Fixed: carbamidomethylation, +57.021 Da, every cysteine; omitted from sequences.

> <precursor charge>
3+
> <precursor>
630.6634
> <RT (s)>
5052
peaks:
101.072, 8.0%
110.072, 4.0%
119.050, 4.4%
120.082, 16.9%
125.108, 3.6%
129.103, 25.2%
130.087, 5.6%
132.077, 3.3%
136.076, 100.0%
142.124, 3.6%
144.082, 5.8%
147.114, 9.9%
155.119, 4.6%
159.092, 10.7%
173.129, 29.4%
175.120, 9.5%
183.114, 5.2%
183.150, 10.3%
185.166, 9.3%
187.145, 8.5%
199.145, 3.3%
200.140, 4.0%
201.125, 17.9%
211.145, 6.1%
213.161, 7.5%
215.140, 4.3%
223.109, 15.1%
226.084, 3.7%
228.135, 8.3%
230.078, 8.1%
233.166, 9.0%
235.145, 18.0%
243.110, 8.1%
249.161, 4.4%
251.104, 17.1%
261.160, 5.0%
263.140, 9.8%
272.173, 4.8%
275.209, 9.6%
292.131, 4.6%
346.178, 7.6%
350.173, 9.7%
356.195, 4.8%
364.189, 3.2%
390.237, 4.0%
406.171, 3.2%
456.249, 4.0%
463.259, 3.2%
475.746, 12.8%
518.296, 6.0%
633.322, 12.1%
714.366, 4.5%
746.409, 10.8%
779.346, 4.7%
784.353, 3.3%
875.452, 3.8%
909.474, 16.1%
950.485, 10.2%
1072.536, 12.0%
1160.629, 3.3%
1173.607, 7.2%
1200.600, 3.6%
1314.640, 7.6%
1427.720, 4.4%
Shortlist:
#1 LSYVLNQYYLDQDKK - almost certain
Calculated monoisotopic mass: 1888.9571 Da
Precursor error: +6.0 ppm
Observed mass: 1888.968 Da
Peak annotations:
Imm-Y: 136.076
a2+: 173.129
y1-H2O+: 129.103
int YV-CO: 235.145
b2+: 201.125
int SY: 251.104
y7+: 909.474
int SY-CO: 223.109
y5+: 633.322
y8+: 1072.536
y6+: 746.409
y1+: 147.114
int YV: 263.140
int SYV: 350.173
y2+: 275.209
int VL-CO: 185.166
int LN: 228.135
int NQ: 243.110
Imm-Q: 101.072
b3-H2O+: 346.178
y10+: 1314.640
int VL: 213.161
y4+: 518.296
y1-NH3+: 130.087
b2-H2O+: 183.114
int LNQ: 356.195
int QY: 292.131
y11++: 714.366
y11+: 1427.720
y3+: 390.237
int LN-CO: 200.140
y9+: 1200.600
b3+: 364.189
b4+: 463.259
int NQY: 406.171

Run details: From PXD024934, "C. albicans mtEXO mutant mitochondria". Sampled organism(s): Candida albicans. Sample details: material: isolated mitochondria; extract: FASP trypsin digest. Digestion was done with trypsin. Run on LTQ Orbitrap Elite, fragmented with HCD.